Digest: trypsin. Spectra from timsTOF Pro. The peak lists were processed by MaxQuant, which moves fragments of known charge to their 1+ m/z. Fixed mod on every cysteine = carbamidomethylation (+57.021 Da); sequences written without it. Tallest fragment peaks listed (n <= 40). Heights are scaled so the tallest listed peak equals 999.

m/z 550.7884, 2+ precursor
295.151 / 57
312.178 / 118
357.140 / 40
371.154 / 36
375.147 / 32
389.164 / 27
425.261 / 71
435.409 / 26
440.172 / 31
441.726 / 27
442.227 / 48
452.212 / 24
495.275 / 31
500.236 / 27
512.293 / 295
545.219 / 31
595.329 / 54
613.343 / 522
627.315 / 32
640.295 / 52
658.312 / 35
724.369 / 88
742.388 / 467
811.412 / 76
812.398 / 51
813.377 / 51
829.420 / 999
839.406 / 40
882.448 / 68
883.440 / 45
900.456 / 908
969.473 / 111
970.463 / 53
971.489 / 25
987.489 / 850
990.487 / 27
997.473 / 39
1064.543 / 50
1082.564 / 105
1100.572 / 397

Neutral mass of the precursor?
First m/z − 1.00728, then × 2: 1099.562 Da.

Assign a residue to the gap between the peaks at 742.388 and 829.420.
The spacing of 87.032 matches serine (S), whose residue mass is 87.032.

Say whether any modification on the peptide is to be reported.
No reportable modification.

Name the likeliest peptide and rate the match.
- LSASETSLHR (firm)

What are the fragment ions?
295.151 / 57 y2-NH3
312.178 / 118 y2
357.140 / 40 unknown
371.154 / 36 unknown
375.147 / 32 unknown
389.164 / 27 int. ASET
425.261 / 71 y3
435.409 / 26 unknown
440.172 / 31 unknown
441.726 / 27 y8-H2O^2+
442.227 / 48 unknown
452.212 / 24 unknown
495.275 / 31 unknown
500.236 / 27 unknown
512.293 / 295 y4
545.219 / 31 unknown
595.329 / 54 y5-H2O
613.343 / 522 y5
627.315 / 32 unknown
640.295 / 52 unknown
658.312 / 35 b7-H2O
724.369 / 88 y6-H2O
742.388 / 467 y6
811.412 / 76 y7-H2O
812.398 / 51 y7-NH3
813.377 / 51 unknown
829.420 / 999 y7
839.406 / 40 unknown
882.448 / 68 y8-H2O
883.440 / 45 unknown
900.456 / 908 y8
969.473 / 111 y9-H2O
970.463 / 53 y9-NH3
971.489 / 25 unknown
987.489 / 850 y9
990.487 / 27 unknown
997.473 / 39 unknown
1064.543 / 50 unknown
1082.564 / 105 unknown
1100.572 / 397 prec

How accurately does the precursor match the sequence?
Computed m/z 550.7884, giving +0.1 ppm error.

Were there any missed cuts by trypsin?
No missed cleavages.

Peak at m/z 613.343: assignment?
The peak at m/z 613.343 is y5: the last 5 residues (TSLHR), charge 1+.